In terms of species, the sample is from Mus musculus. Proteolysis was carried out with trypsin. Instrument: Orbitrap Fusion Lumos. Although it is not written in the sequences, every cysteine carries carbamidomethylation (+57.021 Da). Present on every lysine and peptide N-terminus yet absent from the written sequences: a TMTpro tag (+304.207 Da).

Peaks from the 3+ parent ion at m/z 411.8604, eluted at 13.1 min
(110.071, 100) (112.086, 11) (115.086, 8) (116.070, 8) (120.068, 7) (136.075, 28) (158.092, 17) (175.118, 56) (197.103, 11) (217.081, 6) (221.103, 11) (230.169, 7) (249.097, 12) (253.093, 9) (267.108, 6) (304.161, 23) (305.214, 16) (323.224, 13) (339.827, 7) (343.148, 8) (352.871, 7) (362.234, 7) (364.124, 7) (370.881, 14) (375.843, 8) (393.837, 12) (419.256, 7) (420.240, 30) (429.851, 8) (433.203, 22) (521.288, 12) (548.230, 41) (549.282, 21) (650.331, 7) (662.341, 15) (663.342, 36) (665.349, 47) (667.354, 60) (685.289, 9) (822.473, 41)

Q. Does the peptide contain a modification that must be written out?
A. Yes. Modification list: deamidation on N4.

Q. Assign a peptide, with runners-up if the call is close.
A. DEHN[Deamidated]EER, probability 0.99

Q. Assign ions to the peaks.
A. 110.07: H immonium | 175.12: y1 | 548.23: y4 | 420.24: b1 | 304.16: y2 | 433.20: y3 | 549.28: b2 | 158.09: y1-NH3 | 305.21: tag ion | 249.10: internal EH-H2O | 521.29: a2 | 112.09: R-NH3 immonium | 685.29: y5 | 253.09: internal HN[Deamidated] | 343.15: y5++ | 267.11: internal EH